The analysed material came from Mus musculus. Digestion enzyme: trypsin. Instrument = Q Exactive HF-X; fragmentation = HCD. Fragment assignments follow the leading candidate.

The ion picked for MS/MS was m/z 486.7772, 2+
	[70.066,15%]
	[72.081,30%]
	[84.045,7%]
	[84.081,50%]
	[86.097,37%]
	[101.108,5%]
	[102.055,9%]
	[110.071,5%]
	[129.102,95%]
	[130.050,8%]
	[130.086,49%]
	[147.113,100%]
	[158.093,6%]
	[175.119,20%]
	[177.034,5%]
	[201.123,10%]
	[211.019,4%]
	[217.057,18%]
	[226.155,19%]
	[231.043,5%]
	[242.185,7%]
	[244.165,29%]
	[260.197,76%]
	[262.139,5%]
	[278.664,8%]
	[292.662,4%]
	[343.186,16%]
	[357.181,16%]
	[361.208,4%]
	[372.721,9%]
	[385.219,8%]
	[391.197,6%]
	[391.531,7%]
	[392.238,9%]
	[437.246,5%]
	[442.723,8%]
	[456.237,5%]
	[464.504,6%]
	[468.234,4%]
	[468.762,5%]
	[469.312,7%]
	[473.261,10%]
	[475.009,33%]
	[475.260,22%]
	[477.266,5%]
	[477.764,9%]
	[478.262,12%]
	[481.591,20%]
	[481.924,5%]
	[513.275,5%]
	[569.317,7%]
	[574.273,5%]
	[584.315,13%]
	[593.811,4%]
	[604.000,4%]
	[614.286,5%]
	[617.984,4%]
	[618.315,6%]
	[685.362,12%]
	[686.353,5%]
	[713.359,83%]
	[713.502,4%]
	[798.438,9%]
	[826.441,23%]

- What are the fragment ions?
  - imm V, 72.081
- imm E-H2O, 84.045
- imm K-NH3, 84.081
- imm L/I, 86.097
- imm K, 101.108
- imm E, 102.055
- y(1)-H2O, 129.102
- y(1)-NH3, 130.086
- y(1), 147.113
- a(2), 201.123
- y(2)-H2O, 242.185
- y(2), 260.197
- b(5)++, 292.662
- b(6)++, 357.181
- y(6)++, 372.721
- b(3), 385.219
- y(7)++, 437.246
- precursor-NH3++, 478.262
- b(4), 513.275
- b(5), 584.315
- a(6), 685.362
- b(6), 713.359
- b(7), 826.441

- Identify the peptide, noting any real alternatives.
  VERQAELK - 99%

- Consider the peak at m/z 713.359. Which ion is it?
  The ion observed at m/z 713.359 is b(6). It represents the first 6 residues (VERQAE), charge 1+.

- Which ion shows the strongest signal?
  Identity of m/z 147.113: y(1) - the last residue (K), charge 1+.